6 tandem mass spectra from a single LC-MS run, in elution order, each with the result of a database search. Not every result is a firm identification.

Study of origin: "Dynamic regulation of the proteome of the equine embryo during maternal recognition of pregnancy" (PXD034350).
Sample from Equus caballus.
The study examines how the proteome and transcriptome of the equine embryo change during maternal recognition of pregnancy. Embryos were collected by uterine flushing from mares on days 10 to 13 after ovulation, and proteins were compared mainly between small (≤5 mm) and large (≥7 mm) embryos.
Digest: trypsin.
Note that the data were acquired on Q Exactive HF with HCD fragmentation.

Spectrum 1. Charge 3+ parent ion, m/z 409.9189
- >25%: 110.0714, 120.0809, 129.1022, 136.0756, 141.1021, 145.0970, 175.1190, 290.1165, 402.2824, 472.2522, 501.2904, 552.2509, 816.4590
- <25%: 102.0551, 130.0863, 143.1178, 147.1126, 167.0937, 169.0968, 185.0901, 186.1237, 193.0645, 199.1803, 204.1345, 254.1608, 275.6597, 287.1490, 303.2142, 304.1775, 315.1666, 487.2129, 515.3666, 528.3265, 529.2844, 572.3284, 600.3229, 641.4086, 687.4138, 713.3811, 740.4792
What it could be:
  LIK[Carbamidomethyl]EGDIVKR 0.65
What each peak is: 102.0551 -> immonium E | 175.1190 -> y1 | 199.1803 -> a2 | 303.2142 -> y2 | 402.2824 -> y3 | 487.2129 -> internal K[Carbamidomethyl]EGD | 501.2904 -> y8++ | 515.3666 -> y4 | 687.4138 -> y6 | 713.3811 -> b6 | 816.4590 -> y7

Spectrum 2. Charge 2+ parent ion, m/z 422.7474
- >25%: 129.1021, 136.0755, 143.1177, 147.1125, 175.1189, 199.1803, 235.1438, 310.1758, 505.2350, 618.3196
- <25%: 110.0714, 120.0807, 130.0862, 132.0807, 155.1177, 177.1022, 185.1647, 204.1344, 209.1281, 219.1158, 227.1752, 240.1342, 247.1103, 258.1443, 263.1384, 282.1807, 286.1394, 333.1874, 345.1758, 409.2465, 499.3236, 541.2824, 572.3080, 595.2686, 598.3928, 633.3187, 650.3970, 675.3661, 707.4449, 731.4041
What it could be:
  LILD[Carbamidomethyl]SAR 0.90
Formula: C36H65N11O12
Error: -1.4 ppm
Cleavages seen: 5 of 6
What each peak is: 175.1189 -> y1 | 199.1803 -> a2 | 227.1752 -> b2 | 333.1874 -> y3 | 505.2350 -> y4 | 618.3196 -> y5 | 731.4041 -> y6

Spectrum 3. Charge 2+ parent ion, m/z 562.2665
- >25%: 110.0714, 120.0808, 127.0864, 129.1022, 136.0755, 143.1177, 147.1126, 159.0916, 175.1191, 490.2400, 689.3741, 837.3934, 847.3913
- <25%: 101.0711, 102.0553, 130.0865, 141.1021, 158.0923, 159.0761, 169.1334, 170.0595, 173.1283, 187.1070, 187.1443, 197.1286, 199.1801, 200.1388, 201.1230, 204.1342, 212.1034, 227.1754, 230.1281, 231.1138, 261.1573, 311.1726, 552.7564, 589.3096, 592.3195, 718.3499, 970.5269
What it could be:
  QFEEVWER as its M+1 isotope 0.99
Formula: C51H71N13O16
Cleavages seen: 5 of 7
Taxon: Equus caballus
What each peak is: 101.0711 -> a1 | 102.0553 -> immonium E | 120.0808 -> immonium F | 158.0923 -> y1-NH3 | 159.0916 -> immonium W | 175.1191 -> y1 | 490.2400 -> y3 | 552.7564 -> prec-H2O++ | 589.3096 -> y4 | 718.3499 -> y5 | 847.3913 -> y6

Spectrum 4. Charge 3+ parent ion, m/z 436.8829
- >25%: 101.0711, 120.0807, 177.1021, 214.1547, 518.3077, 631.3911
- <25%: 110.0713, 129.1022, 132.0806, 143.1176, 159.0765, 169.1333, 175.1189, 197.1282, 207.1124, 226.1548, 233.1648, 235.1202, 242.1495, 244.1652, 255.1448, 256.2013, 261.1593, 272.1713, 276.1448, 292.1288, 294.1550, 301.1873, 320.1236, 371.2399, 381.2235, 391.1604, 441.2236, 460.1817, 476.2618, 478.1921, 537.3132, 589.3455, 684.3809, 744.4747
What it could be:
  [Carbamidomethyl]-FDASFFGVHPK 0.50
  FD[Carbamidomethyl]ASFFGVHPK 0.25
Localization is not certain.
What each peak is (best match): 110.0713 -> immonium H | 120.0807 -> immonium F | 129.1022 -> y1-H2O | 177.1021 -> a1 | 226.1548 -> y2-H2O | 244.1652 -> y2 | 292.1288 -> a2 | 294.1550 -> internal GVH | 320.1236 -> b2 | 381.2235 -> y3 | 391.1604 -> b3 | 441.2236 -> internal FGVH | 460.1817 -> b4-H2O | 478.1921 -> b4 | 537.3132 -> y5 | 684.3809 -> y6

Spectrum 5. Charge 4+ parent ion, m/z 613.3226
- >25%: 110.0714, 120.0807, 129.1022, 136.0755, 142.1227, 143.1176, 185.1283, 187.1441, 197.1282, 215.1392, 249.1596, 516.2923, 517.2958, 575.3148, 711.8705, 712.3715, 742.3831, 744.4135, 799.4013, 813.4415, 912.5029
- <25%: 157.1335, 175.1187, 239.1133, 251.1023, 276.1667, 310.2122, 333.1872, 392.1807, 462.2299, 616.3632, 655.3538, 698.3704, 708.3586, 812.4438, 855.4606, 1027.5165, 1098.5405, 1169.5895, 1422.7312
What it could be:
  LTLYDIAHTPGVAADLSHIE[Carbamidomethyl]TR 0.70
What each peak is: 110.0714 -> immonium H | 136.0755 -> immonium Y | 157.1335 -> internal IA-CO | 175.1187 -> y1 | 185.1283 -> internal IA | 187.1441 -> a2 | 197.1282 -> b2-H2O | 215.1392 -> b2 | 239.1133 -> internal HT | 276.1667 -> y2 | 310.2122 -> b3-H2O | 392.1807 -> internal LYD | 462.2299 -> y3 | 575.3148 -> y4 | 708.3586 -> y19+++ | 711.8705 -> y13++ | 712.3715 -> y5 | 799.4013 -> y6 | 1027.5165 -> y8 | 1169.5895 -> y10 | 1422.7312 -> y13

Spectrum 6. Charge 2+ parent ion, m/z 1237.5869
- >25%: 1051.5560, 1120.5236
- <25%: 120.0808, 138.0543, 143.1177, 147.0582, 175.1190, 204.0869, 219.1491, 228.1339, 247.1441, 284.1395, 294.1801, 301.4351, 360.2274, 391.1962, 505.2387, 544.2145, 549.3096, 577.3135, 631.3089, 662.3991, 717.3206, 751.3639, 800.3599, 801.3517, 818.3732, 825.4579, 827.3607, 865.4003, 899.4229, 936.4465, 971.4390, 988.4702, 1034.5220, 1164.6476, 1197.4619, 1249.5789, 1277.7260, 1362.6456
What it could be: no peptide assigned